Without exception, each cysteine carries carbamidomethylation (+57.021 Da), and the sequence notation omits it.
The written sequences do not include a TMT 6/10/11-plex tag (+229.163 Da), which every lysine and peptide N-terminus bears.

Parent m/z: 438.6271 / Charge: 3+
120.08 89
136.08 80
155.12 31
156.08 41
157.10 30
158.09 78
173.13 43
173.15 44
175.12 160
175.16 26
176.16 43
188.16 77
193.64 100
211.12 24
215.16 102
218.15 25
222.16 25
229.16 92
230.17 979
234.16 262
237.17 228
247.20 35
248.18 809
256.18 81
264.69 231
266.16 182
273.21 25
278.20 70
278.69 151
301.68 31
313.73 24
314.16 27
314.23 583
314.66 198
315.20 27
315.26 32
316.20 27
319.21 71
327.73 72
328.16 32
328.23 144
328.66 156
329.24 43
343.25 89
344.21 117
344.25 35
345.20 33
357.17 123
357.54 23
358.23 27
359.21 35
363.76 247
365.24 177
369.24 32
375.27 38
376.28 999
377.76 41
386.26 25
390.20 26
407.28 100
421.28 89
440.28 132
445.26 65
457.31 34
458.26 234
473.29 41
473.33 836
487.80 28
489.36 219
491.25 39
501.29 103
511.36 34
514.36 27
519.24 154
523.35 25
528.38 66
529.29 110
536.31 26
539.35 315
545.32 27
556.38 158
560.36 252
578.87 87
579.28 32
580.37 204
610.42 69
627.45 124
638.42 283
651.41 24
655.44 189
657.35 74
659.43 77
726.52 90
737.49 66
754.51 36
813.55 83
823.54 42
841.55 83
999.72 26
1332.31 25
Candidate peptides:
#1 RAVVVSPK	very high
Explained intensity: 46% | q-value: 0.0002 | Protein's organism: Homo sapiens | Stretches of unproven order: none
Peak assignments: 376.28 y1, 473.33 y2, 237.17 y2++, 560.36 y3, 659.43 y4, 193.64 b1++, 457.31 b2, 229.16 b2++, 556.38 b3, 278.69 b3++, 655.44 b4, 328.23 b4++, 754.51 b5, 377.76 b5++, 841.55 b6, 421.28 b6++, 440.28 b2-NH3, 539.35 b3-NH3, 638.42 b4-NH3, 737.49 b5-NH3, 369.24 b5-NH3++, 823.54 b6-H2O, 528.38 a3, 627.45 a4, 726.52 a5, 813.55 a6, 230.17 tag ion

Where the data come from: Origin (species): Homo sapiens. Digestion of the proteins employed trypsin. Which instrument and fragmentation? Q Exactive and HCD.